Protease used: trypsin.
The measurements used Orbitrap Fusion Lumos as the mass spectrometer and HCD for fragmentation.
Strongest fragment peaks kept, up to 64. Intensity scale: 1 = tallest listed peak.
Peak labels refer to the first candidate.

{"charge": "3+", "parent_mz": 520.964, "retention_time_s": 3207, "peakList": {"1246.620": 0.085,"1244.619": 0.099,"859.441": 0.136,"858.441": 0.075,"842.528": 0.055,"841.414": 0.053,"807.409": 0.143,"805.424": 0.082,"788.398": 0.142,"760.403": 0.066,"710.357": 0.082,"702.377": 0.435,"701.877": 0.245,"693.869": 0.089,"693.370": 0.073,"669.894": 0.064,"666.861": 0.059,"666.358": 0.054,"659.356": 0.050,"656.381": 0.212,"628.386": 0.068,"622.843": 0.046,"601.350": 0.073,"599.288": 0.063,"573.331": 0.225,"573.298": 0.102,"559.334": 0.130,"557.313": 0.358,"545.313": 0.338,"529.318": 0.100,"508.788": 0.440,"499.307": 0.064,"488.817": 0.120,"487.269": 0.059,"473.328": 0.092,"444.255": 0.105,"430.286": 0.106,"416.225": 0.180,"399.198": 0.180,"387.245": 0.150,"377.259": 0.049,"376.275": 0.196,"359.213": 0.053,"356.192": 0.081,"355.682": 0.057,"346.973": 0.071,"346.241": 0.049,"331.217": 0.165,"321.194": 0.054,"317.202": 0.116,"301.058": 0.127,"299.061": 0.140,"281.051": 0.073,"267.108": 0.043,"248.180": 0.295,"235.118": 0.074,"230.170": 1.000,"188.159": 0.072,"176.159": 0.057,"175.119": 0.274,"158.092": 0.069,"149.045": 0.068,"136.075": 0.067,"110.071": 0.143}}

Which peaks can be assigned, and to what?
y1 at 175.119, y4 at 416.225, y5^2 at 387.245, y8^2 at 508.788, y10^2 at 622.843, b1 at 317.202, b2 at 430.286, b3 at 545.313, b5 at 659.356, b6 at 788.398, b7^2 at 573.331, y1-NH3 at 158.092, y4-NH3 at 399.198, a6 at 760.403, internal GGEK(tmt) at 601.350, intact tag at 230.170

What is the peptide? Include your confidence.
1. (tmt)-SLDGGEK(tmt)PGSR: high, 99%